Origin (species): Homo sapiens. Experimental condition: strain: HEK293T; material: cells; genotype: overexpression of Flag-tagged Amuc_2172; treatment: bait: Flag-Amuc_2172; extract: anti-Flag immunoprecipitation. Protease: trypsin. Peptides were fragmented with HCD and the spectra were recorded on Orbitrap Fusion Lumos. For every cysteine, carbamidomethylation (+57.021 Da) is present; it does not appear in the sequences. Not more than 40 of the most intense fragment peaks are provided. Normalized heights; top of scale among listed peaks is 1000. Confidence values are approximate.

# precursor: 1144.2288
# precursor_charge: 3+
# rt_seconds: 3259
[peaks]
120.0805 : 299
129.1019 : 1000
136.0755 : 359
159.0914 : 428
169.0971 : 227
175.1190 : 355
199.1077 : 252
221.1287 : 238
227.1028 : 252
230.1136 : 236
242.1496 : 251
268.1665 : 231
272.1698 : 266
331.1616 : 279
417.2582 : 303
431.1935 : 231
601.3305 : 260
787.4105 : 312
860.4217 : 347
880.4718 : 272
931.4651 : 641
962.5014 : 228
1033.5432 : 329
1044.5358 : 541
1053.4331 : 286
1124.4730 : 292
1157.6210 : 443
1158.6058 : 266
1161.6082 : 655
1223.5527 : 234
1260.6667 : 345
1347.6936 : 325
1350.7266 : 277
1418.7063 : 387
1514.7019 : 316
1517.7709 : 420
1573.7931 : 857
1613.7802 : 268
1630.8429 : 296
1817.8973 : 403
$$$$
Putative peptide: TTQLIEM(+15.99)LHADMNVPFPEGFVIANDVDNKR
Match confidence: 50%
Also possible: TTQLIEMLHADM(+15.99)NVPFPEGFVIANDVDNKR (40%)
Positional isomers that this scan does not fully resolve.
Marked peaks (top candidate):
* 175.1190 = y1
* 417.2582 = y3
* 860.4217 = y7
* 931.4651 = y8
* 1044.5358 = y9
* 1347.6936 = y12
* 1573.7931 = y14
* 787.4105 = y14(2+)
* 1817.8973 = y16
* 331.1616 = b3
* 1514.7019 = b13
* 1613.7802 = b14
* 431.1935 = FPEG internal
* 120.0805 = imm. F